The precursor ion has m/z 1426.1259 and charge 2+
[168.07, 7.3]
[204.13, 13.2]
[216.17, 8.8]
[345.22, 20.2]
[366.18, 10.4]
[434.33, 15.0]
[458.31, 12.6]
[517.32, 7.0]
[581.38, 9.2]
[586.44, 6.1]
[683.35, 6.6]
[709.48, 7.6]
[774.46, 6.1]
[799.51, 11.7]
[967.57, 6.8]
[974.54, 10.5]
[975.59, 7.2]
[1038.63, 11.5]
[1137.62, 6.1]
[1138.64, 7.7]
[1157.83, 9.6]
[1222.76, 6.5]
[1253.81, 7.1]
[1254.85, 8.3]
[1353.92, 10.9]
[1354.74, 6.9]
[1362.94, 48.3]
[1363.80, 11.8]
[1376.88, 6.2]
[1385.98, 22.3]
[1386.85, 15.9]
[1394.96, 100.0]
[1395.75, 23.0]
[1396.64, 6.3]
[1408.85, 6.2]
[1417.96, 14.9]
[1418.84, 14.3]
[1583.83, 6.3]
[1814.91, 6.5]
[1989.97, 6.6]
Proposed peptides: {"TNEIQNVAMHDGEM(ox)QVAEEQM(ox)WTK": "65%", "TNEIQNVAM(ox)HDGEMQVAEEQM(ox)WTK": "35%"}
Species: Trypanosoma brucei
Neutral mass: 2850.237 Da
Explained peaks (top candidate):
216.17,b2
345.22,b3
434.33,y3
458.31,b4
581.38,y4
586.44,b5
683.35,b6-NH3
709.48,y5
799.51,b7
967.57,y7
1038.63,y8
1137.62,y9
1138.64,b10
1253.81,b11
1417.96,p-NH3++

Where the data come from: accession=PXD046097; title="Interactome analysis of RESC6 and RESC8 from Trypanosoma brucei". In terms of species, the sample is from Trypanosoma brucei. Sample details: strain: procyclic form 29-13; material: mitochondrial extract; extract: streptavidin pulldown of biotinylated proteins; genotype: RESC8-TurboID, RESC14 RNAi. The digesting enzyme was trypsin. Acquired on Orbitrap Fusion Lumos with HCD. Fragment masses are of low resolution, good to about 0.5 m/z.